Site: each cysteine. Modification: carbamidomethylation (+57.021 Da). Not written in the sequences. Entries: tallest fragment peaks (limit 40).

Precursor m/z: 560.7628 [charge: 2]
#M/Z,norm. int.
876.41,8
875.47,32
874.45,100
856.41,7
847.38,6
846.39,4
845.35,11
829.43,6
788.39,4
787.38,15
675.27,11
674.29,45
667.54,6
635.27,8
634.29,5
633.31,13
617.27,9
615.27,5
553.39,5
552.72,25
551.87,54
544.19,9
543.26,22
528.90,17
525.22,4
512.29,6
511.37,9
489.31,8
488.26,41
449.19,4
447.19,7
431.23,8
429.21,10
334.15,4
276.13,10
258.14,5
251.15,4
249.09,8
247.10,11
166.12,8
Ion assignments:
b2 247.10
y2-H2O 258.14
y2 276.13
b3 334.15
b4-H2O 429.21
b4 447.19
y4 488.26
y4 M+1 489.31
y9++ 511.37
precursor-H2O++ 551.87
b6-H2O 615.27
y5 617.27
b6 633.31
b6 M+1 634.29
y6 674.29
y6 M+1 675.27
y7 787.38
y7 M+1 788.39
b8 845.35
b8 M+1 846.39
y8-H2O 856.41
y8 874.45
y8 M+1 875.47
Best match: VM[Oxidation]SLGEPDEK, 0.99
Precursor mass error: -0.7 ppm
Bonds covered: 7 of 9
Species: Escherichia coli
Neutral mass: 1119.511 Da
Order taken from the database: P7-D8, E9-K10

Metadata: Sample species: Escherichia coli. The sample: method: C18 nanoLC, Orbitrap Fusion Lumos, positive mode, DDA CID. The protease used was trypsin. Fragmented by CID. MS2 resolution: low (0.5 m/z tolerance).